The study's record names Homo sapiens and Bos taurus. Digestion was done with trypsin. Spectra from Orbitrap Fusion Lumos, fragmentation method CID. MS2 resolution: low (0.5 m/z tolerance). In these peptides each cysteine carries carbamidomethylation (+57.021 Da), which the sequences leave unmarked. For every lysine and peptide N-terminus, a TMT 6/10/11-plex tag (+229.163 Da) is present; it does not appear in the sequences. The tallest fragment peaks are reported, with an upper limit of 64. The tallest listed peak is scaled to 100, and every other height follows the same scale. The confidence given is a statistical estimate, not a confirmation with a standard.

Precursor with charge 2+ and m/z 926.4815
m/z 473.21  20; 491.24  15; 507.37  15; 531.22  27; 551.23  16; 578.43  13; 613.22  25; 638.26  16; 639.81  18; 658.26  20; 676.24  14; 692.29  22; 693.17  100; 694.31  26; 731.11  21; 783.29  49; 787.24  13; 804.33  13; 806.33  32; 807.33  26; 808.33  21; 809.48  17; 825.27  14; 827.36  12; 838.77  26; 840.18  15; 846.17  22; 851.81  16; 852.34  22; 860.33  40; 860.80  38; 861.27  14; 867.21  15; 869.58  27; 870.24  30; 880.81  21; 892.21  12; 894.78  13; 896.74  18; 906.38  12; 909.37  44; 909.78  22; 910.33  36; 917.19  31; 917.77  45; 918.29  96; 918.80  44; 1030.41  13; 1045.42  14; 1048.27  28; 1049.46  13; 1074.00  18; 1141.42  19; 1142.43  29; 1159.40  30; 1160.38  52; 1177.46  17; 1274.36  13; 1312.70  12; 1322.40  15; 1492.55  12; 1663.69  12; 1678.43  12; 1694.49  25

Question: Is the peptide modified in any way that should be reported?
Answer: No modifications to list.

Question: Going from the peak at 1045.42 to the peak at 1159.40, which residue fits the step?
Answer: The residue mass of asparagine (N) is 114.04, which matches the gap of 113.98.

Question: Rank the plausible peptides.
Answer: NFSDNQLQEGKN [near certain, 99%]

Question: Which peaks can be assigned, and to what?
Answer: {"473.21": "b2-H2O or y2-NH3", "491.24": "b2", "658.26": "y4-H2O", "676.24": "y4 or b4-NH3", "693.17": "b4", "694.31": "b4 M+1", "787.24": "y5-NH3", "804.33": "y5", "860.33": "b11++", "1030.41": "b7-H2O", "1045.42": "y7", "1048.27": "b7", "1049.46": "b7 M+1", "1141.42": "y8-H2O", "1142.43": "y8-NH3", "1159.40": "y8", "1274.36": "y9"}